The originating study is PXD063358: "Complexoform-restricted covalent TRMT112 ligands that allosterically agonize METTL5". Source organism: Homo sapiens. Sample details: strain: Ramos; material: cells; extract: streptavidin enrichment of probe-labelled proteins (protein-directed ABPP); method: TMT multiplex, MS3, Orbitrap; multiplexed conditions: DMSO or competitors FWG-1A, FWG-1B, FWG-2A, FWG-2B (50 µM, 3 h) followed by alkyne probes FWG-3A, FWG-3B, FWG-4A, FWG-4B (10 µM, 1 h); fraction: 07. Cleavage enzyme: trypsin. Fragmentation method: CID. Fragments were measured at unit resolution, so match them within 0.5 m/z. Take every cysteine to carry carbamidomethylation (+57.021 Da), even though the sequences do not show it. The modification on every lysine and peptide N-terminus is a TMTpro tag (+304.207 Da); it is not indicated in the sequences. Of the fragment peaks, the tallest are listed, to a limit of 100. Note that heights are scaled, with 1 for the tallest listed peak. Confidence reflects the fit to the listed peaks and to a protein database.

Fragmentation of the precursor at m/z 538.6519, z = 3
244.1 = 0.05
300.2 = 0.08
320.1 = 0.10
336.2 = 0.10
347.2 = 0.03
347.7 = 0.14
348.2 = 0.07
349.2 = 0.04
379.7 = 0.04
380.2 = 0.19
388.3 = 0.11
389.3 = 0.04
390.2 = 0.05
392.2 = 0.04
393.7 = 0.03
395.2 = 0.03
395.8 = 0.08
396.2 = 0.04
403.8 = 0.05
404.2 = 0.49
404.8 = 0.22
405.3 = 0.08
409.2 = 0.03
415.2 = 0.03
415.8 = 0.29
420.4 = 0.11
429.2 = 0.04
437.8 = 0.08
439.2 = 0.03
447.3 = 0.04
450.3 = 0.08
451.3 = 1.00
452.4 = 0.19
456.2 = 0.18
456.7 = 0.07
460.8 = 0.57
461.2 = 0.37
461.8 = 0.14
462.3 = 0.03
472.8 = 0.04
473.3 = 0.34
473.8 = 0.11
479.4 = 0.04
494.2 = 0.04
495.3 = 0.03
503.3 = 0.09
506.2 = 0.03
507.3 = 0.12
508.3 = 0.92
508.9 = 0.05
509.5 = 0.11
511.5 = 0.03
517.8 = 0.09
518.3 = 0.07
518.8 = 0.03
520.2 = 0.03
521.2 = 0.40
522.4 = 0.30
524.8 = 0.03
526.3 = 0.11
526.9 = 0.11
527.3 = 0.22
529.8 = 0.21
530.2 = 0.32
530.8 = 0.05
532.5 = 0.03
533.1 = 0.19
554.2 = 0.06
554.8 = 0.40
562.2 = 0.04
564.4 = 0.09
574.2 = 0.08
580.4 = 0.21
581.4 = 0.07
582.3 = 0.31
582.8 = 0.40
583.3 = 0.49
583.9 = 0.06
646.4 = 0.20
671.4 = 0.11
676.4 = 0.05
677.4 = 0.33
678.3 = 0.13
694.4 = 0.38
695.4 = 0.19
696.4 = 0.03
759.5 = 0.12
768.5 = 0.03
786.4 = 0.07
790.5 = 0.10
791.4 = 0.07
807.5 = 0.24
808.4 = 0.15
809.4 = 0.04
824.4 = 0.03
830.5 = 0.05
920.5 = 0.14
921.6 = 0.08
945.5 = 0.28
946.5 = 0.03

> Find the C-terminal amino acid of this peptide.
K (lysine).

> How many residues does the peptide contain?
8 residues long.

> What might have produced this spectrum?
#1 LM(+15.99)ELLNEK: probable
#2 YIINEPEK: unlikely
Different peptides fit this precursor.

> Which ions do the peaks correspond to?
y1 = 451.3, y2 = 580.4, b6^2+ = 517.8, b7^2+ = 582.8, y4-17 = 790.5, y3^2+ or b3^2+ = 347.7, y4^2+ or b4^2+ = 404.2, y5^2+ or b5^2+ = 460.8, y3 or b3 = 694.4, y4 or b4 = 807.5, b5 or y5 = 920.5, y1 13C = 452.4, y2 13C = 581.4

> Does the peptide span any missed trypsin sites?
Missed sites: 0.